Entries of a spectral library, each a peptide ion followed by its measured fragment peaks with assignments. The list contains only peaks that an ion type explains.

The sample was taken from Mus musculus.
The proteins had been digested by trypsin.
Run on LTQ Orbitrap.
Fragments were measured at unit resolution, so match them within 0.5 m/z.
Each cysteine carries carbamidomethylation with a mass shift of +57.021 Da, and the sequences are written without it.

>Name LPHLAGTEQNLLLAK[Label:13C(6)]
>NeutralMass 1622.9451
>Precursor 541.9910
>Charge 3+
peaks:
337.2=10 (y3) / 403.4=7 (y7^2+) / 410.4=13 (b8^2+) / 450.2=25 (y4) / 474.1=18 (b9^2+)
588.0=26 (b11^2+) / 644.4=19 (b12^2+) / 677.3=27 (y6) / 678.3=9 (y6 iso1) / 690.2=29 (b7)
698.8=100 (y13-H2O^2+ or y13-NH3^2+) / 736.5=19 (b14^2+) / 805.4=20 (y7) / 819.3=9 (b8)
END
ID confidence: high

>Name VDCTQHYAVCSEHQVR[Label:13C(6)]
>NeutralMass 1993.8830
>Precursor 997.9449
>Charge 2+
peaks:
408.4=3 (y3) / 545.3=17 (y4) / 674.5=4 (y5) / 696.6=7 (y11^2+) / 713.3=5 (a6)
724.4=2 (b6-NH3) / 741.3=12 (b6) / 742.3=3 (b6 iso1) / 743.5=3 (y6-H2O) / 761.4=16 (y6)
811.0=3 (y13^2+) / 876.4=4 (a7) / 886.4=4 (b7-H2O) / 891.2=100 (y14^2+) / 904.3=27 (b7)
905.4=6 (b7 iso1) / 921.5=44 (y7) / 922.5=9 (y7 iso1) / 975.3=19 (b8) / 976.3=7 (b8 iso1)
989.2=18 (prec-H2O^2+) / 1020.5=22 (y8) / 1021.6=7 (y8 iso1) / 1074.4=23 (b9) / 1075.4=10 (b9 iso1)
1091.6=48 (y9) / 1092.6=13 (y9 iso1) / 1234.5=5 (b10) / 1236.6=2 (y10-H2O) / 1254.6=43 (y10)
1255.7=13 (y10 iso1) / 1391.5=28 (y11) / 1392.6=13 (y11 iso1) / 1432.5=3 (b12-H2O) / 1450.5=10 (b12)
1451.6=4 (b12 iso1) / 1587.6=4 (b13) / 1588.6=3 (b13 iso1) / 1715.7=4 (b14) / 1716.7=2 (b14 iso1)
1814.8=9 (b15) / 1815.7=6 (b15 iso1)
END
ID confidence: high